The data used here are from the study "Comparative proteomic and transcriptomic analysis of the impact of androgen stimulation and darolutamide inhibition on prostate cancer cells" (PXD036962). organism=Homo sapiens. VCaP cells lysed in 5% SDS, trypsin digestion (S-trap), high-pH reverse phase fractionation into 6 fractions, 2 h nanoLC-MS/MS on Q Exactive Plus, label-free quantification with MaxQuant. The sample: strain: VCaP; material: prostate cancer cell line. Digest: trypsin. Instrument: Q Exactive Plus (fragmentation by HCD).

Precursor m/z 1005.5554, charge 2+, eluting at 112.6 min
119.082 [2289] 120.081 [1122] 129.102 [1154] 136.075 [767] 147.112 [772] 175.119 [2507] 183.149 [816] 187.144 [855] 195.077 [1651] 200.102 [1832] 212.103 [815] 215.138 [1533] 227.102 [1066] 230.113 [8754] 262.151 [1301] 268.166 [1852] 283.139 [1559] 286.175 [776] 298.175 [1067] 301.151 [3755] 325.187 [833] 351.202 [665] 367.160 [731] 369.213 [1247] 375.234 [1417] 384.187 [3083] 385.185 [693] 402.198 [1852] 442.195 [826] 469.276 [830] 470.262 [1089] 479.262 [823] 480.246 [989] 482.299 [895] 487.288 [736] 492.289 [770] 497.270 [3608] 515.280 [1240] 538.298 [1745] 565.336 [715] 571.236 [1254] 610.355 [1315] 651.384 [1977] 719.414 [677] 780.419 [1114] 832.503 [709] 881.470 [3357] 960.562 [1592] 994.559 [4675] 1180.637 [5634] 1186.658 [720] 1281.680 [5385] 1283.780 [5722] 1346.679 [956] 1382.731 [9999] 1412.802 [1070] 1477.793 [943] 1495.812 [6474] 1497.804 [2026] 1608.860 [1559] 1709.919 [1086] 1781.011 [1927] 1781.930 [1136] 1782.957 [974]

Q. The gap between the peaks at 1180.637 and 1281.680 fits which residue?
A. The two peaks differ by 101.043; this matches threonine (T), residue mass 101.048.

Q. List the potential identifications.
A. TQATLLTTWLTELYLSR
Posterior probability: 0.99

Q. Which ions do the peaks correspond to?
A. 136.075 -> imm(Y), 175.119 -> y1+, 187.144 -> int(TL-CO), 200.102 -> int(QA), 212.103 -> b2-H2O+, 215.138 -> int(TL), 230.113 -> b2+, 262.151 -> y2+, 268.166 -> int(ATL-H2O), 283.139 -> b3-H2O+, 286.175 -> int(ATL), 301.151 -> b3+, 375.234 -> y3+, 384.187 -> b4-H2O+, 402.198 -> b4+, 487.288 -> a5+, 497.270 -> b5-H2O+, 515.280 -> b5+, 538.298 -> y4+, 610.355 -> b6-H2O+, 651.384 -> y5+, 780.419 -> y6+, 881.470 -> y7+, 994.559 -> y8+, 1180.637 -> y9+, 1281.680 -> y10+, 1382.731 -> y11+, 1477.793 -> y12-H2O+, 1495.812 -> y12+

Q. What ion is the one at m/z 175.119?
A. m/z 175.119 represents y1+, namely the last residue (R), charge 1+.

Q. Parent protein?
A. Vacuolar protein sorting-associated protein 18 homolog (VPS18, Q9P253), residues 486 to 502.